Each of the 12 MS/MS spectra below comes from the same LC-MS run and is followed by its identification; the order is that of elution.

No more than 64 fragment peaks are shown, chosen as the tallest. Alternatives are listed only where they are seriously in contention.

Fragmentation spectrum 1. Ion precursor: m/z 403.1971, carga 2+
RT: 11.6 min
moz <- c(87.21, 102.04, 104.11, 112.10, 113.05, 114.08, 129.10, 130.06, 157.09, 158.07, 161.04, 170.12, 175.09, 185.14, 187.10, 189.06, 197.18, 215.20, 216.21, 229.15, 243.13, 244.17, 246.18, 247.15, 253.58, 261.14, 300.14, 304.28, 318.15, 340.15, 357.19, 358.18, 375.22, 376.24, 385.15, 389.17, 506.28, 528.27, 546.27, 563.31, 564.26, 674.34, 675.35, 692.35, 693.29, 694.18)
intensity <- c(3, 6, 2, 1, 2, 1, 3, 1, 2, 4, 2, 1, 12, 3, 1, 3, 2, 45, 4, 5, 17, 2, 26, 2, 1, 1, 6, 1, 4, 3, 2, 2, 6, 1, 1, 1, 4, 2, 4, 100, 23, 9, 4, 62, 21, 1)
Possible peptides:
#1 IEGMEAR (0.99)
Peaks accounted for:
157.09: y1-H2O
158.07: y1-NH3
175.09: y1
215.20: a2
229.15: y2-NH3
243.13: b2
246.18: y2
300.14: b3
358.18: y3-NH3
375.22: y3
376.24: y3 iso1
506.28: y4
546.27: y5-NH3
563.31: y5
564.26: y5 iso1
674.34: y6-H2O
692.35: y6
693.29: y6 iso1

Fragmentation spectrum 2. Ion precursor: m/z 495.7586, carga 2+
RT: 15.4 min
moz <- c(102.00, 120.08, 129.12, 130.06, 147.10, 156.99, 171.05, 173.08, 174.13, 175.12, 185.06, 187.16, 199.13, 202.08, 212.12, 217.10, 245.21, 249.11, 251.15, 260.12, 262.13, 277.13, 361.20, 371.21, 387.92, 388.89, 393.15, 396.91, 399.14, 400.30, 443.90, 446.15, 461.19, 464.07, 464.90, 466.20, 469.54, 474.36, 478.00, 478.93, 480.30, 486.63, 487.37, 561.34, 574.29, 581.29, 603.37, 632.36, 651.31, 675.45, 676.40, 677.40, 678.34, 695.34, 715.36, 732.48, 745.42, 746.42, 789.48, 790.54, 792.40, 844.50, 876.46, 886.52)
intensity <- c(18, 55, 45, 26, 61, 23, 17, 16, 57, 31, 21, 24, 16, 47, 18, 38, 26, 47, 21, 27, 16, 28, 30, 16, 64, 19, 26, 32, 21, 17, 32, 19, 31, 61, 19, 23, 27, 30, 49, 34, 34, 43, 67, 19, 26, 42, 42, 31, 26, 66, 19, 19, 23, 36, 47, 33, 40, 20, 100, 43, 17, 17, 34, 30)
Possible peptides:
#1 NSGEELTIK (0.99)
Peaks accounted for:
129.12: y1-H2O
147.10: y1
174.13: a2
185.06: b2-NH3
202.08: b2
260.12: y2
361.20: y3
371.21: b4-NH3
474.36: y4
486.63: prec-H2O^2
603.37: y5
732.48: y6
789.48: y7
790.54: y7 iso1
844.50: b8
876.46: y8

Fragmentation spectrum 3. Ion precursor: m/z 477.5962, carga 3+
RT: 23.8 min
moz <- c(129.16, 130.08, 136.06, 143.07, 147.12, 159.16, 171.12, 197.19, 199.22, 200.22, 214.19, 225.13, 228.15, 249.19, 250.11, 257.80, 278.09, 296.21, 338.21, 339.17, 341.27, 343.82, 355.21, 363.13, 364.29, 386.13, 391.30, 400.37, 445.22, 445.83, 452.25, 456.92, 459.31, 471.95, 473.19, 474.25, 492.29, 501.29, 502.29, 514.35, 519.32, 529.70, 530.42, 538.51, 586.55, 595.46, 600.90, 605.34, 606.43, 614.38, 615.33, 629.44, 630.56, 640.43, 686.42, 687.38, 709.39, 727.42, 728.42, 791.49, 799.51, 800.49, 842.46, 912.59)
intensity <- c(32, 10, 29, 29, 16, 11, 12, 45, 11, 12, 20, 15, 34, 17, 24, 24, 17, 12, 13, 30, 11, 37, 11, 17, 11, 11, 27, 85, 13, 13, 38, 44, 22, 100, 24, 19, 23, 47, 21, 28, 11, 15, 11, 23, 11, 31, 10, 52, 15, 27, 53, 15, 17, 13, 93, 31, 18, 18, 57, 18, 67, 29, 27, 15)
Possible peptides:
#1 QINYILGDNPRK (0.99)
Peaks accounted for:
129.16: y1-H2O
136.06: imm(Y)
147.12: y1
214.19: a2
225.13: b2-NH3
257.80: y4^2
338.21: b3-H2O
343.82: y6^2
400.37: y3
456.92: y8^2
459.31: b8^2
471.95: prec-H2O^3
501.29: b4-H2O
502.29: b4-H2O iso1
514.35: y4
519.32: b4
538.51: y9^2
595.46: y10^2
614.38: b5-H2O
629.44: y5
686.42: y6
687.38: y6 iso1
799.51: y7
800.49: y7 iso1
912.59: y8

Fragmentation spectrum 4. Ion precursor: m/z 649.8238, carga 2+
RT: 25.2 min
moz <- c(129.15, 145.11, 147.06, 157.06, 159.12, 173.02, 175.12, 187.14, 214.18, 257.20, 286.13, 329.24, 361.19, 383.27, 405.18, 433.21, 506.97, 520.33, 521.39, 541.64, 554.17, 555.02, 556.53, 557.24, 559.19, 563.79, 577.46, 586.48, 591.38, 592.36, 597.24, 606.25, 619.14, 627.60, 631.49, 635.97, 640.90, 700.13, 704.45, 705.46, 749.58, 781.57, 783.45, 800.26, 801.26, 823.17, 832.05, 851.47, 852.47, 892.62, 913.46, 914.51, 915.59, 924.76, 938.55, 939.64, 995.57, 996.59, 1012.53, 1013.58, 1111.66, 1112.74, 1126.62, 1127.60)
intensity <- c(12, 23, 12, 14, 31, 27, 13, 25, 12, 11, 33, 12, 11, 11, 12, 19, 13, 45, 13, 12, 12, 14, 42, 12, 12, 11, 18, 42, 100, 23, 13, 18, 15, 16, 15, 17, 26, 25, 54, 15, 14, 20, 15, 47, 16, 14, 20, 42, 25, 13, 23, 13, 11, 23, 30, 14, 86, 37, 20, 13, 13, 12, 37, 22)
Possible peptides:
#1 ATMGSFIASSQAK (0.99)
Peaks accounted for:
129.15: y1-H2O
145.11: a2
147.06: y1
173.02: b2
286.13: b3-H2O
329.24: y3-NH3
361.19: b4
433.21: y4
520.33: y5
521.39: y5 iso1
563.79: y11^2
591.38: y6
592.36: y6 iso1
640.90: prec-H2O^2
704.45: y7
705.46: y7 iso1
851.47: y8
852.47: y8 iso1
938.55: y9
939.64: y9 iso1
995.57: y10
996.59: y10 iso1
1126.62: y11
1127.60: y11 iso1

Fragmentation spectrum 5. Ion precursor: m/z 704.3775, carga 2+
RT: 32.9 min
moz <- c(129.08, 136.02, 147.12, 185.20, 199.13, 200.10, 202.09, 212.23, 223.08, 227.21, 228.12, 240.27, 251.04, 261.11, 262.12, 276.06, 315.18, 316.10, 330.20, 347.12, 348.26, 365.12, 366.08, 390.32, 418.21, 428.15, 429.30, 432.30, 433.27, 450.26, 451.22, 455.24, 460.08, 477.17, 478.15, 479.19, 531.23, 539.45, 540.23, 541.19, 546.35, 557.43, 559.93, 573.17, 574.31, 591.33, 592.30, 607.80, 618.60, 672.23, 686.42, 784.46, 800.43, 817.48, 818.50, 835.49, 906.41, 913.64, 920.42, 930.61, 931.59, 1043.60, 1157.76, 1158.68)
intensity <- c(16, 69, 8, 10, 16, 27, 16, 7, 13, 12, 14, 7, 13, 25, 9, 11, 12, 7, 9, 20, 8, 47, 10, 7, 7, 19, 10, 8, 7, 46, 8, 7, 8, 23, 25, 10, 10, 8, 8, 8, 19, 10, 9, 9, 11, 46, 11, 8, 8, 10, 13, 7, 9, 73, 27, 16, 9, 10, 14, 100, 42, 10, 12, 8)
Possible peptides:
#1 YSNIILLNSENK (0.99)
Peaks accounted for:
129.08: y1-H2O
147.12: y1
223.08: a2
251.04: b2
261.11: y2
347.12: b3-H2O
365.12: b3
366.08: b3 iso1
390.32: y3
450.26: a4
477.17: y4
478.15: b4
479.19: b4 iso1
573.17: b5-H2O or y5-H2O
574.31: b5-NH3 or y5-NH3
591.33: y5 or b5
686.42: b6-H2O or y6-H2O
800.43: b7-NH3 or y7-NH3
817.48: y7
818.50: y7 iso1
913.64: b8-H2O or y8-NH3
930.61: y8
1043.60: y9
1157.76: y10
1158.68: y10 iso1

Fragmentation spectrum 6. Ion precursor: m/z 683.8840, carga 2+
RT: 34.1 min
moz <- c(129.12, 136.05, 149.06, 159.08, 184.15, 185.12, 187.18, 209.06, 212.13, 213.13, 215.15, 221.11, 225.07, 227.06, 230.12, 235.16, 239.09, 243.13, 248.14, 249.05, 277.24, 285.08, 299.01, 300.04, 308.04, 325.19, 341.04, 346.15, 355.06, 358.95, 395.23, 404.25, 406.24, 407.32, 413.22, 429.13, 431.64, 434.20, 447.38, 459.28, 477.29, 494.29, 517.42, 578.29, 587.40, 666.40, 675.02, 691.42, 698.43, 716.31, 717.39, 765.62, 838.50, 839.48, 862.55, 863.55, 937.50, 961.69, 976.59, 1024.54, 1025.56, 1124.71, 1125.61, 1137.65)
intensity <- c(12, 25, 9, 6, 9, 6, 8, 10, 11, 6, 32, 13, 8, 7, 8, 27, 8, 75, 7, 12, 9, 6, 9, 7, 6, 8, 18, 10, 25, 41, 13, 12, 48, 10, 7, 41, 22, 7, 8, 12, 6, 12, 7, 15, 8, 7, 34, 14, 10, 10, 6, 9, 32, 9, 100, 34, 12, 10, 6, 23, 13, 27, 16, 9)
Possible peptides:
#1 IEYVPTFIKEK (0.99)
Peaks accounted for:
129.12: y1-H2O
136.05: imm(Y)
215.15: a2
225.07: b2-H2O
243.13: b2
404.25: y3
406.24: b3
407.32: b3 iso1
477.29: a4
517.42: y4
675.02: prec-H2O^2
765.62: y6
862.55: y7
863.55: y7 iso1
961.69: y8
1124.71: y9
1125.61: y9 iso1

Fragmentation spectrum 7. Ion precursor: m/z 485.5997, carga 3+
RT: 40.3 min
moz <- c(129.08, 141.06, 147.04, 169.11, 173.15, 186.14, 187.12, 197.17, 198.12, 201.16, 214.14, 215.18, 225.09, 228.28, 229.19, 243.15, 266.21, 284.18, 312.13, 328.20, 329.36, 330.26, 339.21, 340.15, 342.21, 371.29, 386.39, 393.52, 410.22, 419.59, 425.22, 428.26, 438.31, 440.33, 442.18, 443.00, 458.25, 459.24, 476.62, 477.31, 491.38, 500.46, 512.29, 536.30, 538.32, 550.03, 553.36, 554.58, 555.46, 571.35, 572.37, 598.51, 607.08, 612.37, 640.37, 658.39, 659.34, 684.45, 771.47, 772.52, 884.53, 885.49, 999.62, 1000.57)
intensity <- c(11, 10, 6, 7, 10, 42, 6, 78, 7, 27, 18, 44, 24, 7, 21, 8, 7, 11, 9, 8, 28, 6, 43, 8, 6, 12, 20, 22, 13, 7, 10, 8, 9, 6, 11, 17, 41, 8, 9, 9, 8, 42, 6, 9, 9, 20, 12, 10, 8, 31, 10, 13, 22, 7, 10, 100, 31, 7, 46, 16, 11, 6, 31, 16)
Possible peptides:
#1 ELNVDLLSLSSHK (0.99)
Peaks accounted for:
129.08: y1-H2O
147.04: y1
186.14: y3^2
215.18: a2
225.09: b2-H2O
243.15: b2
266.21: y2-H2O
284.18: y2
339.21: b3-H2O
371.29: y3
386.39: y7^2
428.26: a4
438.31: b4-H2O
440.33: y4-H2O
443.00: y8^2 or b8^2
458.25: y4
459.24: y4 iso1
491.38: y9-H2O^2
500.46: y9^2
550.03: y10^2
553.36: y5-H2O or b5-H2O
571.35: y5 or b5
607.08: y11^2
640.37: y6-H2O
658.39: y6
659.34: y6 iso1
684.45: b6
771.47: y7
772.52: y7 iso1
884.53: y8 or b8
999.62: y9
1000.57: y9 iso1

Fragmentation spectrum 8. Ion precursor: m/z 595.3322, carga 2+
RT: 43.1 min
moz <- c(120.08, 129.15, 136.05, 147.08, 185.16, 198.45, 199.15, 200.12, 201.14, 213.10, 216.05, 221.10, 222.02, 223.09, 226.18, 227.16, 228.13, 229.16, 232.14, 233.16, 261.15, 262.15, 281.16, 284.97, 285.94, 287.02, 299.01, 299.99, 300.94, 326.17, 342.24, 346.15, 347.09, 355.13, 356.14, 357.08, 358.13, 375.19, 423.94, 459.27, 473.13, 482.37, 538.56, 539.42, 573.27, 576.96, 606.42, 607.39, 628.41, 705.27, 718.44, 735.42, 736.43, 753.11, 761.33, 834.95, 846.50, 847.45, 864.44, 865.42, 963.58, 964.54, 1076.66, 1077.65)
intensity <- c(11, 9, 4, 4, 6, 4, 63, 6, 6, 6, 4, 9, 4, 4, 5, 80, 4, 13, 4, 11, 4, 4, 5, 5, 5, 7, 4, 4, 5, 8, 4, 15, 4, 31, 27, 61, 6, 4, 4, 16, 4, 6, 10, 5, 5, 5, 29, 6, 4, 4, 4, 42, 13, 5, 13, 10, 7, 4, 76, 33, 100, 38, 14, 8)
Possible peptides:
#1 ILVEEFINGR (0.99)
Peaks accounted for:
120.08: imm(F)
199.15: a2
227.16: b2
232.14: y2
326.17: b3
346.15: y3
459.27: y4
482.37: y8^2
606.42: y5
607.39: y5 iso1
718.44: y6-NH3
735.42: y6
736.43: y6 iso1
846.50: y7-H2O
864.44: y7
865.42: y7 iso1
963.58: y8
964.54: y8 iso1
1076.66: y9
1077.65: y9 iso1

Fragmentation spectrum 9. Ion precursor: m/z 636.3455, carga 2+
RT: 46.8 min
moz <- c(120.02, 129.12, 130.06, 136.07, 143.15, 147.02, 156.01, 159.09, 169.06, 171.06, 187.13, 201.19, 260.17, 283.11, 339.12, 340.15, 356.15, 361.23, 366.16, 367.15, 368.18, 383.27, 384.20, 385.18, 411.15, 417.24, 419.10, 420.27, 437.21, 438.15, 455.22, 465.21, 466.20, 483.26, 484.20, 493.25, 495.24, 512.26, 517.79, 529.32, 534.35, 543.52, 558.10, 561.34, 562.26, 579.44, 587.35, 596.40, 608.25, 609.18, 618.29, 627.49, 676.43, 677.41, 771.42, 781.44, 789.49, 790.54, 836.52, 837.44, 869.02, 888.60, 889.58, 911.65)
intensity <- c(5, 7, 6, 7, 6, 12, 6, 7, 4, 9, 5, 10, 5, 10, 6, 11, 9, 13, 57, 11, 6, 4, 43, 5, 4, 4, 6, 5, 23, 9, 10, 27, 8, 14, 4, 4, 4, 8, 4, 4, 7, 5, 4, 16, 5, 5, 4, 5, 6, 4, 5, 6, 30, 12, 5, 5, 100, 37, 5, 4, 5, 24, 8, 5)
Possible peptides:
#1 [Gln->pyro-Glu]-QGNTVLDSITIK (0.99)
Peaks accounted for:
129.12: y1-H2O
147.02: y1
169.06: b2
260.17: y2
283.11: b3
356.15: a4
361.23: y3
366.16: b4-H2O
384.20: b4
385.18: b4 iso1
455.22: a5
465.21: b5-H2O
483.26: b5
484.20: b5 iso1
561.34: y5
562.26: y5 iso1
596.40: b6
676.43: y6
677.41: y6 iso1
771.42: y7-H2O
781.44: b8-NH3
789.49: y7
790.54: y7 iso1
888.60: y8
889.58: y8 iso1

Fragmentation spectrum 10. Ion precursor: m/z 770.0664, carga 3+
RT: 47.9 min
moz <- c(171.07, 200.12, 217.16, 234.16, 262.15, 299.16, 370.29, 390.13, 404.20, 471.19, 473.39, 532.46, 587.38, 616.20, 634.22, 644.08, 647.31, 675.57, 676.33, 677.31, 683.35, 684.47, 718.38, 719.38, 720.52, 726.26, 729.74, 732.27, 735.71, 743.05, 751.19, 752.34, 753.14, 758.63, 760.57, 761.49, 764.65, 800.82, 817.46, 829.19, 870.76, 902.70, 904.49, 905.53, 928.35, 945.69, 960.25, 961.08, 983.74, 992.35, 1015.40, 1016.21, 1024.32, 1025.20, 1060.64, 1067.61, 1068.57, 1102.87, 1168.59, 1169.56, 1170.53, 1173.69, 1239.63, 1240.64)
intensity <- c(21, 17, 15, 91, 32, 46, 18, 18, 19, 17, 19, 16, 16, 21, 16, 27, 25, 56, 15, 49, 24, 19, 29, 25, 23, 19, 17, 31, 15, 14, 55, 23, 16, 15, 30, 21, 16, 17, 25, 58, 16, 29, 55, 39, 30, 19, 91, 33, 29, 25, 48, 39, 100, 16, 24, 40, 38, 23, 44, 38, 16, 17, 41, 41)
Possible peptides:
#1 NFQDM[Oxidation]GVTLLIDKGAINDVTK (0.99)
Peaks accounted for:
234.16: a2
262.15: b2
390.13: b3
473.39: y9^2
587.38: y11^2
634.22: b5-H2O
644.08: y12^2
683.35: y19^3
732.27: y20^3
751.19: y14^2
760.57: y7
800.82: y15^2
817.46: y8
829.19: y16^2
902.70: y17^2
945.69: y9
960.25: y18^2
1024.32: y19^2
1060.64: y10
1173.69: y11

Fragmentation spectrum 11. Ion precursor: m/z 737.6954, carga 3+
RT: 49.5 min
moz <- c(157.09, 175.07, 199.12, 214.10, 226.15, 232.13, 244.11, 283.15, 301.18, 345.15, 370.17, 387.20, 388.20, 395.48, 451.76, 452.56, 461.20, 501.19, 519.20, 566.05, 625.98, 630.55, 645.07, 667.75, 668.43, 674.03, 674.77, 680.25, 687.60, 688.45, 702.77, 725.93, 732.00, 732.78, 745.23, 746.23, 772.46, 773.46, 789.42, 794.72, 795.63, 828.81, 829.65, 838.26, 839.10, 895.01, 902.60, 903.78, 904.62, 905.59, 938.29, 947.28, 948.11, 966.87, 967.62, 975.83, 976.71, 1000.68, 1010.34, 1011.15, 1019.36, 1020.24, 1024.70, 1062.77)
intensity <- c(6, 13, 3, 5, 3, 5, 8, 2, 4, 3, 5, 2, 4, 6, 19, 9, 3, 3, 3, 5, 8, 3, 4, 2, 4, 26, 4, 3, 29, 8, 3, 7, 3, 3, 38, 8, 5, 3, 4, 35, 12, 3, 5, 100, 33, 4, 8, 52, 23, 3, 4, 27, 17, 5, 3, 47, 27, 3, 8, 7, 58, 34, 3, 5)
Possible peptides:
#1 SSSGSMSVDNELDIPTFLRR (0.99)
Peaks accounted for:
175.07: y1 or b2
244.11: b3-H2O
301.18: b4-H2O
388.20: b5-H2O
451.76: y7^2
519.20: b6-H2O
625.98: y16-H2O^3 or y16-NH3^3
630.55: y10^2
687.60: y11^2
745.23: y12^2
772.46: y6-NH3
789.42: y6
794.72: y13^2
838.26: b9 or y14^2
902.60: y7
903.78: y15^2
947.28: y16^2
975.83: y17^2
1019.36: y18^2 or b19^2
1062.77: y19^2

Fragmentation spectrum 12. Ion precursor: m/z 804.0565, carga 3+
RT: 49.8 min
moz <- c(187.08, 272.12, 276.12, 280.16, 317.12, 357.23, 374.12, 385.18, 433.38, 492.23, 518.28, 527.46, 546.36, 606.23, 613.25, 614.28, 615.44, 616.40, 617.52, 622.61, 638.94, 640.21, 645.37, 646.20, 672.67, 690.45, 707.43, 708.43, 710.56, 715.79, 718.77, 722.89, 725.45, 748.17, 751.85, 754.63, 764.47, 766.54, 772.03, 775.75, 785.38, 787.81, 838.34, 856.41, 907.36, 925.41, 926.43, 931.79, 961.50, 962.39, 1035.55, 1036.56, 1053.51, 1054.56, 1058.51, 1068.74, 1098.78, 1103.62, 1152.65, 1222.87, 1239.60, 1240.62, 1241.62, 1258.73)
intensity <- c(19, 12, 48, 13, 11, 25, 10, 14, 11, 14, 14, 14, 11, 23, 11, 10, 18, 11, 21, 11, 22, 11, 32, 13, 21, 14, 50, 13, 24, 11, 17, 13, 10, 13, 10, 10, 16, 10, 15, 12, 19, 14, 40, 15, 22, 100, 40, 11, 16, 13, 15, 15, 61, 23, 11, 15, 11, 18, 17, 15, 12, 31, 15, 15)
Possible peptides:
#1 VGDIFIGGDSPISVQSMTNTDTR (0.99)
Peaks accounted for:
272.12: b3
276.12: y2
357.23: a4
385.18: b4
492.23: y4
527.46: y9^2
606.23: y5
645.37: b6
646.20: b6 iso1
707.43: y6
708.43: y6 iso1
725.45: y13^2
838.34: y7
856.41: b9-H2O
907.36: y8-H2O
925.41: y8
926.43: y8 iso1
961.50: b10
1053.51: y9
1054.56: y9 iso1
1058.51: b11
1152.65: y10
1239.60: y11
1240.62: b13-H2O
1241.62: b13-H2O iso1
1258.73: b13

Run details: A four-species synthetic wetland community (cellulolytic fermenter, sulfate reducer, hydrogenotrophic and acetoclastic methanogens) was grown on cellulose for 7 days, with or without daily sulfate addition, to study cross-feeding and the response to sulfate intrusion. Cell pellets lysed in SDS/DTT buffer at 60 °C, TCA/acetone precipitation, filter-aided sample preparation with Trypsin/LysC digestion; 2D-LC-MS/MS, label-free, on an Orbitrap instrument. Experimental condition: organism: Ruminiclostridium cellulolyticum + Desulfovibrio vulgaris + Methanospirillum hungatei + Methanosaeta concilii; strain: H10 + Hildenborough + JF-1 + GP6; material: cells (quad-culture cell pellet); medium: modified VM medium with 10 g/L cellulose. Digestion of the proteins employed trypsin. Note that the data were acquired on LTQ Orbitrap Elite with HCD fragmentation. MS2 resolution: low (0.5 m/z tolerance).